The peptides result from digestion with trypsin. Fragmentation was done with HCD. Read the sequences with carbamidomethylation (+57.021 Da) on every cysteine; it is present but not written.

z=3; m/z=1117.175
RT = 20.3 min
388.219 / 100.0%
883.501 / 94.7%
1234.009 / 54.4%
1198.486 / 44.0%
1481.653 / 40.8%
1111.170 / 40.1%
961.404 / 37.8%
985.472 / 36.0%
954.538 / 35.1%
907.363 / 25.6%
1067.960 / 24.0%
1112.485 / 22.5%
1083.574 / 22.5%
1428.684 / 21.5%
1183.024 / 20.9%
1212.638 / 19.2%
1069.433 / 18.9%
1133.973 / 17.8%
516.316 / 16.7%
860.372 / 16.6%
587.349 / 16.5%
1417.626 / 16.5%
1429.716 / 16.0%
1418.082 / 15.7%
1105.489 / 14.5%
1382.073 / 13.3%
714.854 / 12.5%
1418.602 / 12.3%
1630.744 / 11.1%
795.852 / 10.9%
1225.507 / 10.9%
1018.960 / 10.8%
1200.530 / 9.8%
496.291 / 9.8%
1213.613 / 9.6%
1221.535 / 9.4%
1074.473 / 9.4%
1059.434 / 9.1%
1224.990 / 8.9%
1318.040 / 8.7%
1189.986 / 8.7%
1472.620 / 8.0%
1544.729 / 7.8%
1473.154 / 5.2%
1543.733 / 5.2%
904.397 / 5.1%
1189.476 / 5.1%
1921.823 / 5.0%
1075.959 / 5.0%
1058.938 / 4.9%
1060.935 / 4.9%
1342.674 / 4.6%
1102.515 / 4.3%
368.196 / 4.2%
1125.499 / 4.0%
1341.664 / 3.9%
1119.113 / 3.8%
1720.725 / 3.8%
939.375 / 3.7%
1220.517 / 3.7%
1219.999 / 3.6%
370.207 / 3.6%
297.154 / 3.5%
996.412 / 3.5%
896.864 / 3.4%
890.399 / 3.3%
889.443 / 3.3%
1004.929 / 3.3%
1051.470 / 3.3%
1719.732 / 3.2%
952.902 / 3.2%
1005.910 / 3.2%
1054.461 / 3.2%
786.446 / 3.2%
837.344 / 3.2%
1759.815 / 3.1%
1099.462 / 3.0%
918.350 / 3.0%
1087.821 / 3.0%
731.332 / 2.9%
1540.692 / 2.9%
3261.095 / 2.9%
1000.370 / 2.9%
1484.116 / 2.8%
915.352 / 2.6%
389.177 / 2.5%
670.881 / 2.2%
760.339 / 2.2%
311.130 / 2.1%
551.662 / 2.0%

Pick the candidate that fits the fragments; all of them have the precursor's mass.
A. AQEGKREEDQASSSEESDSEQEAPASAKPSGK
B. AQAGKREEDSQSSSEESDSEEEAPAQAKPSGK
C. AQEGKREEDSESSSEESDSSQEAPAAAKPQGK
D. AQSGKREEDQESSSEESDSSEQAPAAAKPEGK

B: AQAGKREEDSQSSSEESDSEEEAPAQAKPSGK.

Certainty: confident
Ion assignments: 388.219 is y4 | 883.501 is y9 | 1234.009 is b23++ | 1198.486 is b22++ | 1481.653 is b28++ | 1111.170 is precursor-H2O+++ | 961.404 is b18++ | 985.472 is b9 | 954.538 is y10 | 1083.574 is y11 | 1428.684 is y14 | 1183.024 is y23++ | 1212.638 is y12 | 1069.433 is b20++ | 1133.973 is b21++ | 516.316 is y5 | 860.372 is b16++ | 587.349 is y6 | 1382.073 is b26++ | 714.854 is y14++ | 1630.744 is y16 | 795.852 is b15++ | 1225.507 is b23-NH3++ | 496.291 is int PAQAK | 1224.990 is b23-H2O++ | 1318.040 is b25++ | 1189.986 is b22-NH3++ | 1472.620 is b28-H2O++ | 1544.729 is y15 iso1 | 1473.154 is b28-NH3++ | 1543.733 is y15 | 1189.476 is b22-H2O++ | 1921.823 is b18 | 1060.935 is b20-NH3++ | 1342.674 is y13 iso1 | 368.196 is int APAQ | 1341.664 is y13 | 1720.725 is b16 iso1 | 370.207 is y4-H2O | 297.154 is int PAQ | 996.412 is b19-NH3++ | 1004.929 is b19++ | 1719.732 is b16 | 952.902 is b18-NH3++ | 786.446 is y8 | 1759.815 is y17 | 731.332 is b14++ | 311.130 is b4-NH3